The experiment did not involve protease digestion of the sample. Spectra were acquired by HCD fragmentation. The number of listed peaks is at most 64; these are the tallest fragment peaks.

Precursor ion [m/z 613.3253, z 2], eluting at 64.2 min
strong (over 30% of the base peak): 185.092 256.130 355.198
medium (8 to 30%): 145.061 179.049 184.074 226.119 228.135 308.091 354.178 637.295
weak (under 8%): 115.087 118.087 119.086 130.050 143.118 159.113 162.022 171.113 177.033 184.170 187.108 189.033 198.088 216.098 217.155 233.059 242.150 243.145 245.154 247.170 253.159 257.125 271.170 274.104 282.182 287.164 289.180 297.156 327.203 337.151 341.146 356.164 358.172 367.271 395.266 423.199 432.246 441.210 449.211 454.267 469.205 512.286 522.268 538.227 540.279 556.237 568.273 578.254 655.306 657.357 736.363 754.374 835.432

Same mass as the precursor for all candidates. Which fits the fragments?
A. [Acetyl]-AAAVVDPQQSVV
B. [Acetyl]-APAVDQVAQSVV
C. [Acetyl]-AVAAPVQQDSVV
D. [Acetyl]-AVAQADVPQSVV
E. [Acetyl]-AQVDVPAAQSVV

Result: A, [Acetyl]-AAAVVDPQQSVV.

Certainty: firm
Assignments:
mz,ion
118.087,y1
143.118,internal-AV-CO
159.113,internal-SV-CO
171.113,internal-AV
185.092,b2
187.108,internal-SV
198.088,internal-QS-H2O
216.098,internal-QS
217.155,y2
226.119,internal-PQ
228.135,a3
242.150,internal-AAV
256.130,b3
257.125,internal-QQ
327.203,a4
341.146,internal-DPQ
354.178,internal-PQQ
355.198,b4
432.246,y4
441.210,internal-PQQS
454.267,b5
469.205,internal-DPQQ
540.279,internal-PQQSV
657.357,y6
754.374,y7-H2O